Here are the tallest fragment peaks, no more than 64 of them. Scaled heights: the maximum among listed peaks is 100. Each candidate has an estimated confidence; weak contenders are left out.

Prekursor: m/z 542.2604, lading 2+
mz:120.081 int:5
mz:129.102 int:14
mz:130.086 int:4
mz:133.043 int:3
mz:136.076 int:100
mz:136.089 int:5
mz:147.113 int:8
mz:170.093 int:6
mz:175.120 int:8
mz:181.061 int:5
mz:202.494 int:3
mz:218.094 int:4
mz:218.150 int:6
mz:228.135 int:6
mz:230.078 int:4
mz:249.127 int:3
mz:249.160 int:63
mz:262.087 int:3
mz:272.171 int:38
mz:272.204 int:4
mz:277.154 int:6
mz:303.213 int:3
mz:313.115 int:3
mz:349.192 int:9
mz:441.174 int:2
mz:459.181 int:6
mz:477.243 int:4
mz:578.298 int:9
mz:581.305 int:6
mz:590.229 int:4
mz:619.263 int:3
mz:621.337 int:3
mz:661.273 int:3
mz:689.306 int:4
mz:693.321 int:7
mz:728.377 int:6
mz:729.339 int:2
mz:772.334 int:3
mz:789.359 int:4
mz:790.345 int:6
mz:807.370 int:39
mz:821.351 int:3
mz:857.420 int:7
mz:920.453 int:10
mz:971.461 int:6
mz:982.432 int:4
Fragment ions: 147.113 (y1+ +K), 218.150 (y2+ +A), 349.192 (y3+ +M), 578.298 (y5+ +TQ), 693.321 (y6+ +D), 807.370 (y7+ +N), 920.453 (y8+ +I), 277.154 (b2+ +YI), 129.102 (y1-H2O+), 130.086 (y1-NH3+), 789.359 (y7-H2O+), 790.345 (y7-NH3+), 249.160 (a2+), 230.078 (int(ND)), 459.181 (int(NDTQ)), 136.076 (Imm-Y)
Top candidate: YINDTQMAK (0.99)
Chemical formula: C46H74N12O16S
Error: -0.4 ppm
Intensity explained: 65%
Precursor neutral mass: 1082.506 Da
Probably mixed in: INEFYDRK/2 at m/z 542.77, with 228.135 (b2+), 303.213 (y2+), 581.305 (y4+), 728.377 (y5+), 857.420 (y6+), 971.461 (y7+)

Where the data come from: enzyme=trypsin. The experiment used Q Exactive HF as its mass spectrometer.